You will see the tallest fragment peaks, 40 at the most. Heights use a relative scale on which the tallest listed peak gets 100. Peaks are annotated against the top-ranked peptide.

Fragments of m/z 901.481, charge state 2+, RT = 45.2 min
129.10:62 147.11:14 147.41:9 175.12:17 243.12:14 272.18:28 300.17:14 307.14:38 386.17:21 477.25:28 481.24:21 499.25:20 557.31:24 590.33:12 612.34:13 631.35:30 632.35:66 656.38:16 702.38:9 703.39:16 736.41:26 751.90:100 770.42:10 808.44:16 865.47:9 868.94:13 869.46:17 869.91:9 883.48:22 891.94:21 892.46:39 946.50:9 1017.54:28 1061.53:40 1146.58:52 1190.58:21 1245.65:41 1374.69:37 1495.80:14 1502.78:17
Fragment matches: 147.11 y1 +K | 307.14 y2 +C[Carbamidomethyl] | 477.25 y4 +GL | 590.33 y5 +L | 946.50 y8 +ENL | 1017.54 y9 +A | 1146.58 y10 +E | 1245.65 y11 +V | 1374.69 y12 +E | 1502.78 y13 +K | 751.90 y13^2 | 808.44 y14^2 +L | 300.17 b2 +WL | 557.31 b4 +KE | 656.38 b5 +V | 129.10 y1-H2O | 272.18 a2
Assignment: WLKEVEAENLLGLC[Carbamidomethyl]K
Match confidence: secure
Modifications: carbamidomethylation on C14 | Chemical formula: C81H132N20O24S | Calculated monoisotopic mass: 1800.9444 Da | Explained intensity: 53% | Bonds covered: 11 of 14

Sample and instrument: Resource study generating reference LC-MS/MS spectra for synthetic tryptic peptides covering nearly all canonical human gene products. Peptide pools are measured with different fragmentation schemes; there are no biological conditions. Recorded for this sample: run type: standard. Note that fragmentation was by HCD. The sample consists of synthetic peptides.